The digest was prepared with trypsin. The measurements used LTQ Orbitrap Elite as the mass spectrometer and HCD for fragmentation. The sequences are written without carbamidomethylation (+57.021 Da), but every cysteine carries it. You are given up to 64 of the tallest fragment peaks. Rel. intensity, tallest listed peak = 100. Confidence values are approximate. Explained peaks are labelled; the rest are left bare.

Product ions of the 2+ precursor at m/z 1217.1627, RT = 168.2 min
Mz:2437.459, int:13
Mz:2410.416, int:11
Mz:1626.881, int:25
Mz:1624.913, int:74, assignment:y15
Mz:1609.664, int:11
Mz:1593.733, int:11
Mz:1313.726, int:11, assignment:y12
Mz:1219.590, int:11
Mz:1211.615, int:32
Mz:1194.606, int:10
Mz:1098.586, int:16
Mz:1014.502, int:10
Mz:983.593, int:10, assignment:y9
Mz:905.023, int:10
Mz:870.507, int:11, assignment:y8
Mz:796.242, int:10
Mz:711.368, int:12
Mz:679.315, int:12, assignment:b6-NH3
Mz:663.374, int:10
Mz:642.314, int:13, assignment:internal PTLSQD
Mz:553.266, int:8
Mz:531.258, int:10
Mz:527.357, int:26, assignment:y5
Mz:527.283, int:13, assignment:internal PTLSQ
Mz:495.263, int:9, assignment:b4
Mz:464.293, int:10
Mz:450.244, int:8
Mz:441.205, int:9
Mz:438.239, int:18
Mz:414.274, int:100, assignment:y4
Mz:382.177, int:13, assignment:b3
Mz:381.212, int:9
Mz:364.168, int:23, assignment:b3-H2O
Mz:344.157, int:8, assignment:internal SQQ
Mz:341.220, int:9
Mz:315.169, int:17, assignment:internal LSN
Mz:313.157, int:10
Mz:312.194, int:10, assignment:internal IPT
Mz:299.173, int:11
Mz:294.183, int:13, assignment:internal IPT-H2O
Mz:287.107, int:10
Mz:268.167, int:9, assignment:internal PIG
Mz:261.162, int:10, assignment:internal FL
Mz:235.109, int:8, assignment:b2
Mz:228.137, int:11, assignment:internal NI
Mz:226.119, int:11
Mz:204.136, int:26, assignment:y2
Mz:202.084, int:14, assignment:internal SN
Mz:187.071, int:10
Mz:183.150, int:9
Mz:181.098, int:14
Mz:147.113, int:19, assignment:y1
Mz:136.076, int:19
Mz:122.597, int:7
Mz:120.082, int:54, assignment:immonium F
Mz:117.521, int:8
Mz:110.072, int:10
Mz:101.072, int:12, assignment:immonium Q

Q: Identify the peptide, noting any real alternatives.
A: FSFLSNIPTLSQDISQQIPIGK, probability 99%

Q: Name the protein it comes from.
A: 3-hydroxy-3-methylglutaryl coenzyme A reductase (FOB64_006428, A0A8H6BS91), residues 436 to 457.

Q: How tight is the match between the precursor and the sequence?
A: The error is +6.5 ppm relative to the theoretical m/z of 1217.1548.

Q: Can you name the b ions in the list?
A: b2, b3 and b4.